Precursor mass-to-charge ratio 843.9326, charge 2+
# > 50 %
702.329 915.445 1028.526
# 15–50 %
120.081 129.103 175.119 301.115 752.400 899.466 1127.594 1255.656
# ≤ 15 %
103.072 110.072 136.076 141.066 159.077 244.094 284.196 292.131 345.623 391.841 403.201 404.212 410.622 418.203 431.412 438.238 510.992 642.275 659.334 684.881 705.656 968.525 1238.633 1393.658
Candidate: SSSGLQVLNVHFGGER
Confidence: 99%
Modifications: none | Calculated monoisotopic mass: 1685.8485 Da | Precursor error: +1.3 ppm | Cleavages seen: 8 of 15 | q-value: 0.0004 | Source protein: Diamine oxidase [copper-containing] (AOC1, P19801) | Taxon: Homo sapiens | Neutral mass: 1685.851 Da | Order not fixed by the main ion series: S1-G4, N9-V10, H11-F12, G13-E15
Peak assignments: y9 = 1028.526 | y6 = 702.329 | y8 = 915.445 | y10 = 1127.594 | y11 = 1255.656 | immonium F = 120.081 | b4-H2O = 301.115 | y1 = 175.119 | y11-NH3 = 1238.633 | b3-H2O = 244.094 | y4 = 418.203 | b7 = 659.334 | y12^2+ = 684.881 | immonium H = 110.072

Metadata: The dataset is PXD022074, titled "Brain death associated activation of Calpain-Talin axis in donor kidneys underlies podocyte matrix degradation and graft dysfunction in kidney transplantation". The sample was obtained from Homo sapiens. The sample: run type: fraction series; material: kidney cortex biopsy, pooled; fraction: gel slice 06. Enzyme used for proteolysis: trypsin. Acquired on Q Exactive HF.